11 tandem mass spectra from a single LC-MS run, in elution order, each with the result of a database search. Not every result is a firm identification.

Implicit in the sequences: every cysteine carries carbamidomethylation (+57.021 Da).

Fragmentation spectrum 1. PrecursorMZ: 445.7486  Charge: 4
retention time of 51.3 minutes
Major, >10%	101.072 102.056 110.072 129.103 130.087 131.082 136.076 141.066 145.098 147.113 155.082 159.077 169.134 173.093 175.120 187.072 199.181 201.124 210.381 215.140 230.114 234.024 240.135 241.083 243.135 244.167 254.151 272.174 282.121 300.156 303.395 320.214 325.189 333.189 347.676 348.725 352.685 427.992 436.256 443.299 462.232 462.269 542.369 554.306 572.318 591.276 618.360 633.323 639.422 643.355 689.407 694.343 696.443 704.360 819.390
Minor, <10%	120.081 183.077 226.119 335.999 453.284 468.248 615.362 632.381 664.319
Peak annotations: y(1) +K = 147.113; y(2) +P = 244.167; y(4) +AK = 443.299; y(5) +V = 542.369; y(6) +P = 639.422; y(6) 2+ = 320.214; y(7) +G = 696.443; y(7) 2+ = 348.725; b(14) 2+ = 704.360; y(1)-H2O = 129.103; y(1)-NH3 = 130.087; b(2)-H2O = 240.135; b(4)-H2O = 436.256; b(6)-NH3 = 694.343; b(6)-NH3 2+ = 347.676; a(1) = 102.056; int(AGP) = 226.119; int(TAG) = 230.114; int(GPV) = 254.151; int(PVQ) = 325.189; int(KPVQ) = 453.284; Imm-Q = 101.072
Sequence: EKPVQEEATAGPVAKPK picked at isotope +1
Confidence: 85%
Monoisotopic mass: 1777.9574 Da
From protein: Proton-coupled zinc antiporter SLC30A9, mitochondrial (ZnT49B, A1Z935)
Organism: Drosophila melanogaster

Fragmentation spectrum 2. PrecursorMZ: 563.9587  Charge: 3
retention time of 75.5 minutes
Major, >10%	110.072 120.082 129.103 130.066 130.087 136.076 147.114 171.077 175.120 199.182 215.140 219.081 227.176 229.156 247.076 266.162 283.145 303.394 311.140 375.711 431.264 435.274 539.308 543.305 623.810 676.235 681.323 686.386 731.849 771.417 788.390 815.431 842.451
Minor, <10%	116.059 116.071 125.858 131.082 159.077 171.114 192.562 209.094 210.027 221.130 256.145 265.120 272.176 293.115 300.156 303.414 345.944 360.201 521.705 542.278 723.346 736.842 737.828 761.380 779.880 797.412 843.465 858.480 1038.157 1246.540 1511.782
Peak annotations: y(1) +R = 175.120; y(6) 2+ = 375.711; y(9) 2+ +GFE = 542.278; y(10) 2+ +Y = 623.810; y(11) 2+ +D = 681.323; y(12) 2+ +T = 731.849; y(13) 2+ +L = 788.390; b(2) +IL = 227.176; y(4)-NH3 = 539.308; y(13)-NH3 2+ = 779.880; a(2) = 199.182; int(LT) = 215.140; Imm-H = 110.072; Imm-F = 120.082; Imm-Y = 136.076
Sequence: ILTDYGFEGHPQRR picked at isotope +1
Confidence: 99%
Monoisotopic mass: 1687.8431 Da
From protein: NADH dehydrogenase [ubiquinone] iron-sulfur protein 3, mitochondrial (ND-30, Q9VZU4)
Organism: Drosophila melanogaster

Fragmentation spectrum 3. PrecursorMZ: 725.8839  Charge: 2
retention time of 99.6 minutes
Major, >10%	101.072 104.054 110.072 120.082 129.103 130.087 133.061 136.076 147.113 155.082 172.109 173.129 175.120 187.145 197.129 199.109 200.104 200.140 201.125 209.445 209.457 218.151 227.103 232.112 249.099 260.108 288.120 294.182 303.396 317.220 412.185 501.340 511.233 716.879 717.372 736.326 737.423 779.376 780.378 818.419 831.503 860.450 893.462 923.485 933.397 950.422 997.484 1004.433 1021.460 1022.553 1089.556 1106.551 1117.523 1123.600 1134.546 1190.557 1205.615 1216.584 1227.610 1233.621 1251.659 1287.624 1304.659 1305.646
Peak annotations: y(1) +K = 147.113; y(2) +A = 218.151; y(3) +V = 317.220; y(5) +AL = 501.340; y(7) +VD[Cation:Na] = 737.423; y(9) +AD = 923.485; y(10) +V = 1022.553; y(11) +T = 1123.600; y(13) +GA = 1251.659; b(2) +QA = 200.104; b(10) = 950.422; b(11) +A = 1021.460; b(12) +L = 1134.546; b(13) +V = 1233.621; b(14) +A = 1304.659; y(1)-H2O = 129.103; y(1)-NH3 = 130.087; y(2)-H2O = 200.140; y(2)-NH3 = 201.125; b(5)-NH3 = 412.185; b(10)-NH3 = 933.397; b(11)-NH3 = 1004.433; b(12)-NH3 = 1117.523; b(13)-NH3 = 1216.584; b(14)-NH3 = 1287.624; a(1) = 101.072; a(2) = 172.109; a(12) = 1106.551; a(13) = 1205.615; p-H2O 2+ = 716.879; p-NH3 2+ = 717.372
Sequence: QAGATVADVDALVAK with a sodium ion in place of a proton (+21.982 Da) (unlocalised)
Confidence: 90%
From protein: Electron transfer flavoprotein subunit beta (Etfb, Q8MR58)
Organism: Drosophila melanogaster

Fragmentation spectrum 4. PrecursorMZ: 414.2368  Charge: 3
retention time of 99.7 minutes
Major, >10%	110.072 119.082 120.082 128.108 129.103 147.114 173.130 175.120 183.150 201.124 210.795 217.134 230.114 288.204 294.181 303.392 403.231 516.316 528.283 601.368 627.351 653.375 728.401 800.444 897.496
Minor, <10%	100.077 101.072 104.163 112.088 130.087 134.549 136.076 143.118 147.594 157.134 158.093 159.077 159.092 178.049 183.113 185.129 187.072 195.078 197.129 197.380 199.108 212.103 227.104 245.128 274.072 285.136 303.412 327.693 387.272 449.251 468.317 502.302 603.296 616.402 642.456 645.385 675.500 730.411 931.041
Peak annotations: y(1) +R = 175.120; y(3) +VE = 403.231; y(4) +L = 516.316; y(5) +H = 653.375; y(6) +F = 800.444; y(7) +P = 897.496; y(7) 2+ = 449.251; b(2) +TQ = 230.114; y(1)-NH3 = 158.093; b(2)-H2O = 212.103; Imm-Q = 101.072; Imm-H = 110.072; Imm-R-NH3 = 112.088; Imm-F = 120.082
Sequence: TQLPFHLVER picked at isotope +1
Confidence: 99%
Monoisotopic mass: 1238.6772 Da
From protein: Dimethyladenosine transferase 1, mitochondrial (mtTFB1, Q9VTM5)
Organism: Drosophila melanogaster

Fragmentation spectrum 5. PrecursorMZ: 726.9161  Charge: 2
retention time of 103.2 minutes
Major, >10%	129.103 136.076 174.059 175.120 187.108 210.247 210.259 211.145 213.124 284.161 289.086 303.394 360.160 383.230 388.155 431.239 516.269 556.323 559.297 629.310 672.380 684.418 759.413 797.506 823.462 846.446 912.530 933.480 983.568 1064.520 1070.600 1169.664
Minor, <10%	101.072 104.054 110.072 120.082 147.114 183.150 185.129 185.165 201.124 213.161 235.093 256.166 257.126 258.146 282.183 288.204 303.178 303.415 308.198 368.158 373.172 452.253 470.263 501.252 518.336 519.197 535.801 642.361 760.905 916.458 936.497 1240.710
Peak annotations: y(1) +R = 175.120; y(2) +I = 288.204; y(5) +PNG = 556.323; y(6) +K = 684.418; y(7) +L = 797.506; y(8) +D = 912.530; y(9) +A = 983.568; y(10) +S = 1070.600; y(10) 2+ = 535.801; y(11) +V = 1169.664; y(12) +A = 1240.710; b(2) +[Formyl]-AL = 213.124; b(3) +A = 284.161; b(4) +V = 383.230; b(5) +S = 470.263; b(5)-H2O = 452.253; a(2) = 185.129; a(3) = 256.166; int(VS) = 187.108; int(AVS) = 258.146; int(VSAD) = 373.172
Sequence: [Formyl]-ALAVSADLKPNGIR
Confidence: 85%
Monoisotopic mass: 1451.8096 Da

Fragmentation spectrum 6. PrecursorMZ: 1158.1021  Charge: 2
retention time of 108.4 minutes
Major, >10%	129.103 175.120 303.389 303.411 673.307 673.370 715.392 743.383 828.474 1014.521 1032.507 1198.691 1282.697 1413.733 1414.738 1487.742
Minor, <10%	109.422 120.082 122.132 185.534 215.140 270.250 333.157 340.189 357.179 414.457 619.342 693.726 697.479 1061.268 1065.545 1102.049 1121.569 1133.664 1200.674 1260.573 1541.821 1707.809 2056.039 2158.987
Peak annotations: y(1) +R = 175.120; y(7) = 715.392; y(8) +L = 828.474; y(14) = 1282.697; y(15) +M = 1413.733; y(16) +K = 1541.821; b(2) +TI = 215.140; b(9) = 1032.507; int(LNE) = 357.179; Imm-F = 120.082; y(15) iso1 = 1414.738
Sequence: TILNESDKMPGSGGVLPPGAAFR picked at isotope +1
Confidence: 90%
Monoisotopic mass: 2313.1787 Da
From protein: RH49330p (Sccpdh2, Q9VG81)
Organism: Drosophila melanogaster

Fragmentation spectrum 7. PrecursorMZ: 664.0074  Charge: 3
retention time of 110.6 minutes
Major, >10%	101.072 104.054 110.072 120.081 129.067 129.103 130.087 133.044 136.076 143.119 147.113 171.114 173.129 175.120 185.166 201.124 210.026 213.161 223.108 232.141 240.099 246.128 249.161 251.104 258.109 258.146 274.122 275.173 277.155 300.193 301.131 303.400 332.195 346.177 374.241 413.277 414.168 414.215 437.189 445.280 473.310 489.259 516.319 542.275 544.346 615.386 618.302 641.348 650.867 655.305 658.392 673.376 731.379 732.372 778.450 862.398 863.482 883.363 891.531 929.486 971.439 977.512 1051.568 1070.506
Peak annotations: y(1) +K = 147.113; y(2) +Q = 275.173; y(3) +V = 374.241; y(4) +V = 473.310; y(5) +A = 544.346; y(6) +N = 658.392; y(9) +N[Deamidated]GF = 977.512; y(9) 2+ = 489.259; b(2) +IV = 213.161; b(3) +S = 300.193; y(1)-H2O = 129.103; y(1)-NH3 = 130.087; y(2)-NH3 = 258.146; a(2) = 185.166; int(SYY) = 414.168; Imm-Q = 101.072; Imm-F = 120.081; Imm-Y = 136.076
Sequence: IVSYYADSIN[Deamidated]GFNAVVQK picked at isotope +1
Confidence: 90%
Monoisotopic mass: 1987.9891 Da
From protein: Cuticular protein 64Ad (Cpr64Ad, Q9VZF9)
Organism: Drosophila melanogaster

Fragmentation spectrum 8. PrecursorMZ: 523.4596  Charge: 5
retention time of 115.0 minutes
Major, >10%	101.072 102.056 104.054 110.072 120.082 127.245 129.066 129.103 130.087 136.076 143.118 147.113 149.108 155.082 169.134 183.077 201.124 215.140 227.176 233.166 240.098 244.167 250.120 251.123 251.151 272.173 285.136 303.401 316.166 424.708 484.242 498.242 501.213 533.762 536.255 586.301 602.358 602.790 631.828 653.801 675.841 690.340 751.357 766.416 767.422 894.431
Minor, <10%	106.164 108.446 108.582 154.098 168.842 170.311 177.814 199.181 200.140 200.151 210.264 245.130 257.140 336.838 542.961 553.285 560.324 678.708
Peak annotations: y(1) +K = 147.113; y(4) +QMF = 553.285; y(5) +H = 690.340; y(7) +GF = 894.431; b(2) +HF = 285.136; b(4) +TD = 501.213; b(6) +IH = 751.357; b(6) 3+ = 251.123; b(7) 2+ +P = 424.708; b(8) 2+ +F = 498.242; b(9) 2+ +A = 533.762; b(11) 2+ +PV = 631.828; y(1)-H2O = 129.103; y(1)-NH3 = 130.087; y(4)-NH3 = 536.255; y(10)-NH3 2+ = 602.790; a(2) = 257.140; int(PF) = 245.130; int(IH) = 251.151; int(PFA) = 316.166; Imm-Q = 101.072; Imm-E = 102.056; Imm-M = 104.054; Imm-H = 110.072; Imm-F = 120.082
Sequence: HFTDIHPFAPVEQAQGFHQMFK picked at isotope +1
Confidence: 98%
Monoisotopic mass: 2611.2430 Da
From protein: Glycine cleavage system P protein (Gldc, Q9VH09)
Organism: Drosophila melanogaster

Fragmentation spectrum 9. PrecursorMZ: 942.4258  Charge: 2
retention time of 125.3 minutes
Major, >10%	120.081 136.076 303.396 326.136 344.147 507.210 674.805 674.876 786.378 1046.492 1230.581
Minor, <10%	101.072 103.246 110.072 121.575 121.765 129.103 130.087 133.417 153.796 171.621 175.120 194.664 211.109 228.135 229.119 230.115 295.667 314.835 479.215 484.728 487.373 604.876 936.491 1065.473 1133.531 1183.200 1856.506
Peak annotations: y(1) +R = 175.120; y(7) = 786.378; y(9) +PY = 1046.492; y(10) +S = 1133.531; y(11) +P = 1230.581; b(2) +[Formyl]-LS = 229.119; b(3) +D = 344.147; b(4) +Y = 507.210; b(2)-H2O = 211.109; b(3)-H2O = 326.136; a(4) = 479.215; Imm-F = 120.081; Imm-Y = 136.076
Sequence: [Formyl]-LSDYFPSPYPNEEAAR
Confidence: 80%
Other candidates: LS[Formyl]DYFPSPYPNEEAAR [5%]
Localization is not certain.
From protein: Cytochrome c1, heme protein, mitochondrial (Cyt-c1, Q9VRL0)
Organism: Drosophila melanogaster

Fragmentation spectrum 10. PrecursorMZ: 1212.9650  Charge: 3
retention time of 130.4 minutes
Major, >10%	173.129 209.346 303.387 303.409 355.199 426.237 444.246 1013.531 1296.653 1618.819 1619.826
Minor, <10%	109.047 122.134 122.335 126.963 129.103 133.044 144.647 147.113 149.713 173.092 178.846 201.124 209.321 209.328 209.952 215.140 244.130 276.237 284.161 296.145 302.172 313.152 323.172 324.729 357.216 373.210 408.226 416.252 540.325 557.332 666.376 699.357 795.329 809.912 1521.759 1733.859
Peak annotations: y(1) +K = 147.113; y(8) = 1013.531; y(11) +PGE = 1296.653; y(13) +PQ = 1521.759; y(14) 2+ +P = 809.912; b(2) +SI = 201.124; b(3) +T = 302.172; b(4) +A = 373.210; b(5) +A = 444.246; b(6) +L = 557.332; b(17) = 1618.819; y(1)-H2O = 129.103; b(3)-H2O = 284.161; b(4)-H2O = 355.199; b(5)-H2O = 426.237; b(7)-H2O = 699.357; a(2) = 173.129; a(5) = 416.252; int(TAA) = 244.130; int(PPQ) = 323.172; int(ITAA) = 357.216; int(VNPP) = 408.226; Imm-C(cam) = 133.044; b(17) iso1 = 1619.826
Sequence: SITAALCSTTAGQVAVSALVNPPQPGEPSYDLYKK picked at isotope +3
Confidence: 75%
Other candidates: SITAALCSTTAGQVAVSALVN[Deamidated]PPQPGEPSYDLYKK picked at isotope +2 [15%]
The 1 Da shift has two readings: isotope or deamidation.
From protein: alanine transaminase (Alat, Q9VYD9)
Organism: Drosophila melanogaster

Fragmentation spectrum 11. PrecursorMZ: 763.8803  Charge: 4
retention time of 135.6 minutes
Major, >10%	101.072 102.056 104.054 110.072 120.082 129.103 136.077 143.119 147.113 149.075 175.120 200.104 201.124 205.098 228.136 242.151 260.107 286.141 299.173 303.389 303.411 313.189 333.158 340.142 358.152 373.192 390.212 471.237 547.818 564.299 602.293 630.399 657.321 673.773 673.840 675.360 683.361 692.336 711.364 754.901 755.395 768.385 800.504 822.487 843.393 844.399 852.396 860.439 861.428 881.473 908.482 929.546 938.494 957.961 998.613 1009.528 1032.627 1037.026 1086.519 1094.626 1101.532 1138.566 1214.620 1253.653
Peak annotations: y(1) +K = 147.113; y(4) +TCR = 564.299; y(5) +F = 711.364; y(6) +G = 768.385; y(7) +L = 881.473; y(8) +G = 938.494; y(9) +A = 1009.528; y(10) +E = 1138.566; b(3) +GYH = 358.152; b(4) +L = 471.237; b(5) +W = 657.321; b(14) 2+ = 852.396; y(1)-H2O = 129.103; b(3)-H2O = 340.142; b(9)-H2O = 1101.532; b(14)-H2O 2+ = 843.393; int(GLG) = 228.136; int(AGL) = 242.151; int(AGLG) = 299.173; Imm-E = 102.056; Imm-H = 110.072; Imm-F = 120.082; Imm-Y = 136.077
Sequence: GYHLWSFDLRPDDTPLEAGLGFTCRK picked at isotope +1
Confidence: 90%
Monoisotopic mass: 3050.4709 Da

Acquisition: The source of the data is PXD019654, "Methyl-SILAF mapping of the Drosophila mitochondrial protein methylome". In terms of species, the sample is from Drosophila melanogaster. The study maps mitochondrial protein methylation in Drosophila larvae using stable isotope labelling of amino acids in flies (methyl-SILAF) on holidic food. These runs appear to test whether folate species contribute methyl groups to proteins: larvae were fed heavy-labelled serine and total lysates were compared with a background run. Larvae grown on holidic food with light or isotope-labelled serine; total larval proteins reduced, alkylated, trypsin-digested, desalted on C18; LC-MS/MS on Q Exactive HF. Proteins were cut into peptides with trypsin. The method of fragmentation was HCD.